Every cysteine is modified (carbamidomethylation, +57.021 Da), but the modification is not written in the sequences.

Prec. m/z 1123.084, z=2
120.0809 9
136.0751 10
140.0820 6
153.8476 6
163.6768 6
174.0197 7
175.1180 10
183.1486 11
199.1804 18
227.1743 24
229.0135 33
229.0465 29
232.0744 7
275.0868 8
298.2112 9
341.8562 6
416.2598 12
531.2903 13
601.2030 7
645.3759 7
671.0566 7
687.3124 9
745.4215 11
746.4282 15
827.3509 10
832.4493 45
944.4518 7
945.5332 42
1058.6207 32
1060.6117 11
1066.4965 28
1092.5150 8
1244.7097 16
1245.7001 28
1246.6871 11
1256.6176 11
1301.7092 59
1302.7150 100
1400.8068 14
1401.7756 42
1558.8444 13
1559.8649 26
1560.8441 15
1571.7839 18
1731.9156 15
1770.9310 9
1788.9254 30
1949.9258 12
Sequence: ILACGGDGTVGWILSTLDQLR
Est. probability: 0.99
Formula: C98H161N27O31S; Species: Homo sapiens; Measured neutral mass: 2244.153 Da; Order not shown by the fragments: C4-D7, G8-T9, T16-L17, Q19-L20
Peak assignments: 175.1180 (y1); 199.1804 (a2); 227.1743 (b2); 298.2112 (b3); 416.2598 (y3); 531.2903 (y4); 687.3124 (b7); 745.4215 (y6); 832.4493 (y7); 944.4518 (b10); 945.5332 (y8); 1058.6207 (y9); 1244.7097 (y10); 1301.7092 (y11); 1400.8068 (y12); 1558.8444 (y14); 1770.9310 (y17-NH3)

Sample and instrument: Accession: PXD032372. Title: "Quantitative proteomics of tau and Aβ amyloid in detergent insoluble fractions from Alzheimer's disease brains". Species sampled: Homo sapiens. Sample details: material: frontal cortex; clinical group: Alzheimer's disease. The proteins were cleaved with trypsin. Setup: Orbitrap Eclipse, HCD.